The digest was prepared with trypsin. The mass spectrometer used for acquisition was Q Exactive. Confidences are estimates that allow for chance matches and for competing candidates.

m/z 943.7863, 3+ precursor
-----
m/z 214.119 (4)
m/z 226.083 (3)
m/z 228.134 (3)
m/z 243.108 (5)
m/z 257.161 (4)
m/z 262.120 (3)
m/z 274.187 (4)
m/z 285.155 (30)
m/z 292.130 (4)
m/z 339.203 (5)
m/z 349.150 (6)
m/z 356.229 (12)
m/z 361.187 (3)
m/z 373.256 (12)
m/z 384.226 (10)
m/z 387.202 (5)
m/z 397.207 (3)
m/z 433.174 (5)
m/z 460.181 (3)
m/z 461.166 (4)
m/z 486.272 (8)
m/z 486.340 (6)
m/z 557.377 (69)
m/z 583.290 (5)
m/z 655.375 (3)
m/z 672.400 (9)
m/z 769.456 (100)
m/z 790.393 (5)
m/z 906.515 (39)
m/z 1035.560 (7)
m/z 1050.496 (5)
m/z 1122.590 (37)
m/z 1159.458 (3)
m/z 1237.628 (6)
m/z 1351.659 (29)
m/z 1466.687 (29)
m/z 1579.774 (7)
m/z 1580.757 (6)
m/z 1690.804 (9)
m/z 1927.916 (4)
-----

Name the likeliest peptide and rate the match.
GLNVFNQEGYQIDNDSEHPDAIVVR
Estimated probability: 99%
Alternatives: -

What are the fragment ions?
{"274.187": "y2 +VR", "373.256": "y3 +V", "486.340": "y4 +I", "557.377": "y5 +A", "672.400": "y6 +D", "769.456": "y7 +P", "906.515": "y8 +H", "1035.560": "y9 +E", "1122.590": "y10 +S", "1237.628": "y11 +D", "1351.659": "y12 +N", "1466.687": "y13 +D", "1579.774": "y14 +I", "790.393": "y14++", "1927.916": "y17 +GYQ", "285.155": "b3 +GLN", "384.226": "b4 +V", "356.229": "y3-NH3", "655.375": "y6-NH3", "1690.804": "y15-NH3", "257.161": "a3", "214.119": "int. NV", "228.134": "int. LN", "243.108": "int. NQ", "262.120": "int. FN", "292.130": "int. YQ", "349.150": "int. GYQ", "361.187": "int. NVF", "397.207": "int. PDAI"}

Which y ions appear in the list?
y2, y3, y4, y5, y6, y7, y8, y9, y10, y11, y12, y13, y14 and y17.

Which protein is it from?
D-3-phosphoglycerate dehydrogenase (BG04_4795, A0A0B6AKI6), residues 22 to 46.

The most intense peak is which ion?
That's y7 at m/z 769.456, in other words the last 7 residues (PDAIVVR), charge 1+.